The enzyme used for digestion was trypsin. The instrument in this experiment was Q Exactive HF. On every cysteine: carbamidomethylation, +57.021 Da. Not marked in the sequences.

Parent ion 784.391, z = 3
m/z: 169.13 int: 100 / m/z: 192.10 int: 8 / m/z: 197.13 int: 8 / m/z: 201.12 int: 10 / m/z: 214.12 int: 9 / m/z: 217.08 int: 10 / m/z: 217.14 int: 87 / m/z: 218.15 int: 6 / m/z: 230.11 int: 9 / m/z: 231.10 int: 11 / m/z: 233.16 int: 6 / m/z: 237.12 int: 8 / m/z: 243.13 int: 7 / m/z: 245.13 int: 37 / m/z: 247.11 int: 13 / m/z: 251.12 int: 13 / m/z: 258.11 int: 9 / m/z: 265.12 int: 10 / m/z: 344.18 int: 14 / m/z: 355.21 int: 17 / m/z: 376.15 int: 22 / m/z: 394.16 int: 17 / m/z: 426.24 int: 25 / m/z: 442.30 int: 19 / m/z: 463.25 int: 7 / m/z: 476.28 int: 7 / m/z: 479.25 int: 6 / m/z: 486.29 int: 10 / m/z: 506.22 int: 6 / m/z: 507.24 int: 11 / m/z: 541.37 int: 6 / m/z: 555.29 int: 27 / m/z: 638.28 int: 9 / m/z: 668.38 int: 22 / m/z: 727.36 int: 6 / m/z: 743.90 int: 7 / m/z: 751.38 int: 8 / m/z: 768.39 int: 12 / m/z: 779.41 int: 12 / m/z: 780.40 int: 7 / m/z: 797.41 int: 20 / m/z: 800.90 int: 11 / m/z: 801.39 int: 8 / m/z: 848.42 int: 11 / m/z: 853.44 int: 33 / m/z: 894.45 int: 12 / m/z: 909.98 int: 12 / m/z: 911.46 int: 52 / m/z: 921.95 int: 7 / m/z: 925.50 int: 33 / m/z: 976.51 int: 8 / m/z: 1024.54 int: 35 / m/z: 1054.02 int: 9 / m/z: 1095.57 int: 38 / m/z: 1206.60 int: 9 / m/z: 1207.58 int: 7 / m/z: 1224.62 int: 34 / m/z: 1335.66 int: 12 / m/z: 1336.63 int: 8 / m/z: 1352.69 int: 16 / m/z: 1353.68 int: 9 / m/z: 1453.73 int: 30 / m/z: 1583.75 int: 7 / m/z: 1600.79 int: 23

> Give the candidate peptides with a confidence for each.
{"LMYTEIFTQEALNEIEAHAK": "99%"}

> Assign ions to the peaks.
y2-NH3 201.12; a2 217.14; y2 218.15; TQ internal 230.11; TE internal 231.10; YT-CO internal 237.12; EI internal 243.13; b2 245.13; YT-H2O internal 247.11; QE internal 258.11; YT internal 265.12; TEI internal 344.18; y3 355.21; YTE-H2O internal 376.15; YTE internal 394.16; y4 426.24; FTQE internal 506.22; YTEI internal 507.24; y5 555.29; b5 638.28; y6 668.38; y13(2+) 727.36; b6 751.38; y7-H2O 779.41; y7-NH3 780.40; y7 797.41; y14(2+) 800.90; y8 911.46; y16(2+) 921.95; y9 1024.54; y18(2+) 1054.02; y10 1095.57; y11-H2O 1206.60; y11-NH3 1207.58; y11 1224.62; y12-NH3 1335.66; y12 1352.69; y13 1453.73; y14-NH3 1583.75; y14 1600.79

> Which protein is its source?
FAD dependent acyl-CoA dehydrogenase (BATR1942_14330, A0ABN3ZFG1), residues 526 to 545.

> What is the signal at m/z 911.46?
Peak m/z 911.46 -> y8: the last 8 residues (NEIEAHAK), charge 1+.

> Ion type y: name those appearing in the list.
y2, y3, y4, y5, y6, y7, y8, y9, y10, y11, y12, y13, y14, y16 and y18.

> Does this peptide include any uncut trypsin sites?
No site was missed.